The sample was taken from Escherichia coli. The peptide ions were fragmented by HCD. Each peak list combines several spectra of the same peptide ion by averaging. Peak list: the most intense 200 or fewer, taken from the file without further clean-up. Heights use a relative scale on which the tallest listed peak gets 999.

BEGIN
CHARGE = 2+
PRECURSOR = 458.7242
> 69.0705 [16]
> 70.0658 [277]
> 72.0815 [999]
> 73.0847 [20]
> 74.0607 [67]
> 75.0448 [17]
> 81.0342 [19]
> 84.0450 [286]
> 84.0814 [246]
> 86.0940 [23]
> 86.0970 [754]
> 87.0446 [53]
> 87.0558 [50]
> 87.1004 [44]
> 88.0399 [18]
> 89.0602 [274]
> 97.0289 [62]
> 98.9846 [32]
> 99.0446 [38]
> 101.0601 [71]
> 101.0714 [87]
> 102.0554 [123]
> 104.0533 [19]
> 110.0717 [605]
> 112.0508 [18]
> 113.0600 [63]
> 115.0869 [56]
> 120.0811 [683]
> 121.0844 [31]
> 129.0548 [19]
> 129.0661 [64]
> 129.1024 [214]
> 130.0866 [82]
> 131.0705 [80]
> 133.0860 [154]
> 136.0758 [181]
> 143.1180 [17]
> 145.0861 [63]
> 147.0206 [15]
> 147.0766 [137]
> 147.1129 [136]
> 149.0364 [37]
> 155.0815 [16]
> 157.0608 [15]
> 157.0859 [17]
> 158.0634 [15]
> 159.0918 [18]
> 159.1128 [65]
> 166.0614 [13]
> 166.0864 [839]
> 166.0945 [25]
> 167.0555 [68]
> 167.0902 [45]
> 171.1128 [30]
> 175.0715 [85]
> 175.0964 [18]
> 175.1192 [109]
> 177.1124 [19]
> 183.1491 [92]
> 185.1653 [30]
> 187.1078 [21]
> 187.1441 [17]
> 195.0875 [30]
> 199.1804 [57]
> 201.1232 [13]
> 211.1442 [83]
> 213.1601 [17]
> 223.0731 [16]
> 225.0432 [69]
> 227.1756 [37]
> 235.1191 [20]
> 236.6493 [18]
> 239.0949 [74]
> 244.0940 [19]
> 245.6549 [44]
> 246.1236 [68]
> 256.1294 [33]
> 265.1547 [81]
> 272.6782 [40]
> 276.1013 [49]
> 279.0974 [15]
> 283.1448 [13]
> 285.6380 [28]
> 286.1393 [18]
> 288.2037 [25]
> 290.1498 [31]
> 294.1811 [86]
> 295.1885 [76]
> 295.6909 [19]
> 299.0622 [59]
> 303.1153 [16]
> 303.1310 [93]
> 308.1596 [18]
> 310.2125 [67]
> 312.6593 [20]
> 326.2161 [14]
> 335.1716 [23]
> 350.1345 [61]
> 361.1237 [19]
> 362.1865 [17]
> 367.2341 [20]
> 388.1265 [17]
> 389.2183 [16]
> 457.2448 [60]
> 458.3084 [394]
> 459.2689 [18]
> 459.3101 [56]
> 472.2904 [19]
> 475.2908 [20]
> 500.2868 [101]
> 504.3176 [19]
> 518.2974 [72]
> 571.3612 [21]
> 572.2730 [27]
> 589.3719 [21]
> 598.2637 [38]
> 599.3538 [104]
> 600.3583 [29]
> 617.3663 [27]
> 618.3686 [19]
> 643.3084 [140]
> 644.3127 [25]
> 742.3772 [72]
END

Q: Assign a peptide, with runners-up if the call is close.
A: SSVADYFK (99%)

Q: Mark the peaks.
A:
72.0815 V immonium
73.0847 V immonium iso1
84.0814 K-17 immonium
88.0399 D immonium
120.0811 F immonium
121.0844 F immonium iso1
129.1024 y1-18
130.0866 y1-17
136.0758 Y immonium
147.0766 a2
147.1129 y1
157.0608 b2-18
175.0715 b2
256.1294 b3-18
286.1393 int VAD
294.1811 y2
350.1345 int ADY
572.2730 y4
643.3084 y5
644.3127 y5 iso1
742.3772 y6